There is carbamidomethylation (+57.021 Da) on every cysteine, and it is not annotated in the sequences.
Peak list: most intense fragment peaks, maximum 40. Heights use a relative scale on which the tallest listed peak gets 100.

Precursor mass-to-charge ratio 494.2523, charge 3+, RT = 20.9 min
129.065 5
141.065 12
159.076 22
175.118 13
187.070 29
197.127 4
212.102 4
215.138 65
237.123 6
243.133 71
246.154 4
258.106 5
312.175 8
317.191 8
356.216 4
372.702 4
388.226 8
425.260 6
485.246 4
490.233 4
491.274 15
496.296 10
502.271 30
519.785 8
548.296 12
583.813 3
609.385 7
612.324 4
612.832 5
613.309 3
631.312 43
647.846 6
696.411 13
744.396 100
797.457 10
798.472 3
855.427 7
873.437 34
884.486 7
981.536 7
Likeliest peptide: GEAGAGGPSTSLAIHR 0.90
Modified residues: none; Formula: C61H101N21O22; Mass error: -5.4 ppm; Matched intensity: 31%; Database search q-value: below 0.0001; Organism: Caenorhabditis elegans
Interpreted peaks:
129.065 5 [?]
141.065 12 [?]
159.076 22 [a2+]
175.118 13 [y1+]
187.070 29 [b2+]
197.127 4 [?]
212.102 4 [GGP internal]
215.138 65 [?]
237.123 6 [?]
243.133 71 [?]
246.154 4 [?]
258.106 5 [b3+]
312.175 8 [y2+]
317.191 8 [?]
356.216 4 [?]
372.702 4 [?]
388.226 8 [?]
425.260 6 [y3+]
485.246 4 [?]
490.233 4 [?]
491.274 15 [y9++]
496.296 10 [y4+]
502.271 30 [?]
519.785 8 [y10++]
548.296 12 [y11++]
583.813 3 [y12++]
609.385 7 [y5+]
612.324 4 [y13++]
612.832 5 [y13++ iso1]
613.309 3 [?]
631.312 43 [?]
647.846 6 [y14++]
696.411 13 [y6+]
744.396 100 [?]
797.457 10 [y7+]
798.472 3 [?]
855.427 7 [?]
873.437 34 [?]
884.486 7 [y8+]
981.536 7 [y9+]

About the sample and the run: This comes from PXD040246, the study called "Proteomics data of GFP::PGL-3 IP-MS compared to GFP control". Source species: Caenorhabditis elegans. Conditions of this sample: material: embryos; treatment: heat stress (26 °C); extract: GFP-Trap immunoprecipitation. Enzyme: trypsin. Peptides were fragmented with HCD and the spectra were recorded on Orbitrap Exploris 480.